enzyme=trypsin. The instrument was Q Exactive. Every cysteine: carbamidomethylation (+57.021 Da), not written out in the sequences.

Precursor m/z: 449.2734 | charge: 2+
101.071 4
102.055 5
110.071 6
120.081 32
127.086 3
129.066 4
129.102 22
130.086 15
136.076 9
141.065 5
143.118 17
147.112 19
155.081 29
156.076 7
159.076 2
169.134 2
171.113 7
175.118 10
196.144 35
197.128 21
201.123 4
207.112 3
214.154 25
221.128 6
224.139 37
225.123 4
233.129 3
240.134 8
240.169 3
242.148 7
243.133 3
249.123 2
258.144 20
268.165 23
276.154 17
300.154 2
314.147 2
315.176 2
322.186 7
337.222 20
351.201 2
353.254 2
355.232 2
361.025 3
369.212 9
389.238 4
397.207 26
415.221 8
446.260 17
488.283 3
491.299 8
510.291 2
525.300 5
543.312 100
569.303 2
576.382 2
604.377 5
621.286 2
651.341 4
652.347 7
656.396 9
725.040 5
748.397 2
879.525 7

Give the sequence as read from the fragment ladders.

Precursor m/z 449.2734 at 2+ works out to 896.532 Da neutral mass.

y series, reading in from the C-terminus, initial value water plus a proton (19.018):
y1 147.112: +128.094 = K
y2 276.154: +129.042 = E
y3 389.238: +113.084 = L/I
y4 446.260: +57.022 = G
y5 543.312: +97.052 = P
y6 656.396: +113.084 = L/I
Between the last y ion and the whole peptide (MH+): 241.14 = a gap consistent with L/I + Q

b ladder from the N-terminus, baseline proton = 1.007:
b2 242.148: +241.141 = a gap consistent with L/I + Q
b3 355.232: +113.084 = L/I

Result: [241.141 Da]LPGLEK, incomplete where a mass is shown. Read L as L or I.

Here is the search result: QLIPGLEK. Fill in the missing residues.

241.141 = QL (calculated 241.143)
The whole peptide comes to 896.533 Da, against 896.532 measured.

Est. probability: 0.99
Peak annotations: {"a1": 101.071, "Imm-E": 102.055, "int(PG-CO)": 127.086, "y1-H2O": 129.102, "y1-NH3": 130.086, "int(GL-CO)": 143.118, "y1": 147.112, "int(PG)": 155.081, "int(GL)": 171.113, "a2": 214.154, "b2-H2O": 224.139, "b2-NH3": 225.123, "b2": 242.148, "int(LE)": 243.133, "y2-H2O": 258.144, "int(IPG)": 268.165, "y2": 276.154, "int(GLE)": 300.154, "b3-H2O": 337.222, "b3": 355.232, "y3": 389.238, "int(PGLE)": 397.207, "y4": 446.260, "b5-H2O": 491.299, "y5-H2O": 525.300, "y5": 543.312, "b6-H2O": 604.377, "y6": 656.396}